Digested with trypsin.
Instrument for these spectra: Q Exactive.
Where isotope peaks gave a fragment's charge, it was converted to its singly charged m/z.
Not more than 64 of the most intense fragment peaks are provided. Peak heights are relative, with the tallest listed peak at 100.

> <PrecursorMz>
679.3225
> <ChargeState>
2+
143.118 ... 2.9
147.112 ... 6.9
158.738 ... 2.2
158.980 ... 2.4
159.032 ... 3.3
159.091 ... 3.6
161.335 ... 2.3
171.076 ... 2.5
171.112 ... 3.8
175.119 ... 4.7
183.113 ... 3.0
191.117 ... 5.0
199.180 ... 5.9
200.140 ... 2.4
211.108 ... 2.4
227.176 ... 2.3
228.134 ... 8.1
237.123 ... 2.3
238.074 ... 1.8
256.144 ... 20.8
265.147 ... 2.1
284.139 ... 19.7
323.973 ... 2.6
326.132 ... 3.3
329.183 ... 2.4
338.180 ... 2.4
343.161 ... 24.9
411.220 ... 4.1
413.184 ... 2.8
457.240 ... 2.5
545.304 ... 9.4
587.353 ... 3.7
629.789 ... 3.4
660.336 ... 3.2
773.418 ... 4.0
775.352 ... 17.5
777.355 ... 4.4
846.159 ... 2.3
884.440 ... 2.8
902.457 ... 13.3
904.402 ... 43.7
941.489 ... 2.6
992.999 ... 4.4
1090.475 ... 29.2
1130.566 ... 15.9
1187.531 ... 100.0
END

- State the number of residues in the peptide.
  The peptide is 12 residues long.

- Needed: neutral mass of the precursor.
  Computed: 1356.630 Da. Method: (m/z − 1.00728) × 2.

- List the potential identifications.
  VAPWEDDLEAGR
Posterior probability: 0.99

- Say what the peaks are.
  a2 143.118; imm W 159.091; b2 171.112; y1 175.119; int(PW-CO) 256.144; int(PW) 284.139; int(PWE) 413.184; y5 545.304; y11++ 629.789; y6 660.336; y7 775.352; y8 904.402; y9 1090.475; y10 1187.531

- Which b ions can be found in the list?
  b2.

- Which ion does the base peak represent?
  For m/z 1187.531, the assignment is y10: the last 10 residues (PWEDDLEAGR), charge 1+.